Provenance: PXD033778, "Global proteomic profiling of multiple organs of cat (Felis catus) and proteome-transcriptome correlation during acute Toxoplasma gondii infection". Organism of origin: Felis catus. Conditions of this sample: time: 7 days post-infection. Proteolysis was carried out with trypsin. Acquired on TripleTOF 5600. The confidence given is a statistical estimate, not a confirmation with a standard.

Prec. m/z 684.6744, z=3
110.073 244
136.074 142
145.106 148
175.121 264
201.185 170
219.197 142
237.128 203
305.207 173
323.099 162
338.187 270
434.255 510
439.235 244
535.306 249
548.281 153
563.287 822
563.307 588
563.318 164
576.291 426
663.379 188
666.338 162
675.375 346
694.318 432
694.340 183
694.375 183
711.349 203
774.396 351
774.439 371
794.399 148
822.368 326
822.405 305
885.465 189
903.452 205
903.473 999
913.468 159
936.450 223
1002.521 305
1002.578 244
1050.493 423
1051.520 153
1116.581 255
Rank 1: [iTRAQ8plex]-EEMQNNVEVVHTYR (confidence 0.99)
Calculated mass: 2051.0049 Da
Precursor error: -1.7 ppm
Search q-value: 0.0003
From protein: N-myc downstream-regulated gene 1 protein (NDRG1, A0ABI7WCY6)
Residues: 248-261
Fragment matches:
903.473	y7
563.307	b2
434.255	b1
576.291	y4
1050.493	b6
774.439	y6
675.375	y5
822.405	b4
1002.521	y8
338.187	y2
175.121	y1
1116.581	y9
535.306	a2
110.073	Imm-H
439.235	y3
936.450	b5
885.465	y7-H2O
694.340	b3
666.338	a3
136.074	Imm-Y